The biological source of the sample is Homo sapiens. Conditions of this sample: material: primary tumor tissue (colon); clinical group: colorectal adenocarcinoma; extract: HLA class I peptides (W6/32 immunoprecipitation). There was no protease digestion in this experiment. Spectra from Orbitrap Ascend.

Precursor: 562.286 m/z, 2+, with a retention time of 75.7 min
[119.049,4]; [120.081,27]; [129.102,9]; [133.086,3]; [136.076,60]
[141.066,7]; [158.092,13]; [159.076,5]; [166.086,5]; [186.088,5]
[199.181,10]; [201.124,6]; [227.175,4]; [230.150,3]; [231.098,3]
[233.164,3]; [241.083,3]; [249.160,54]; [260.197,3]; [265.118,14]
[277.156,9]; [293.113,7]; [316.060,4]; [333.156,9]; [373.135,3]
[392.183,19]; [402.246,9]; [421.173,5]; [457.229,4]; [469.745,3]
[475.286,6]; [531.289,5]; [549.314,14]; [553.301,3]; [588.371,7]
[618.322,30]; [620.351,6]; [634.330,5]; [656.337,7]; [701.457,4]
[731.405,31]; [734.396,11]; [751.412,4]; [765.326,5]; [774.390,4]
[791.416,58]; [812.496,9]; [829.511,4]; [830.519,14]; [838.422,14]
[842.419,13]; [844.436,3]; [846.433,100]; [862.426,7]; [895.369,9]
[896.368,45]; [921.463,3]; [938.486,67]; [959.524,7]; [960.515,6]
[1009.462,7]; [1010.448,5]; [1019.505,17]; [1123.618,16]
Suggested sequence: NAFGNAFLNR
Certainty: 0.99
PTMs: none | Formula: C50H74N16O14 | Theoretical neutral mass: 1122.5570 Da | Backbone bonds with an ion: 6 of 9 | Order not shown by the fragments: N1-A2, L8-R10
Marked peaks:
- y3, 402.246
- y4, 549.314
- y5, 620.351
- y6, 734.396
- y7, 791.416
- y8, 938.486
- y8²⁺, 469.745
- b2, 186.088
- b3, 333.156
- y7-NH3, 774.390
- y8-NH3, 921.463
- a2, 158.092
- imm(F), 120.081
Another precursor seems to contribute: YEQILNTKL [z=2] - y2 260.197, b2 293.113, b3 421.173, y4 475.286, y5 588.371, y6 701.457, y7 829.511, b7 862.426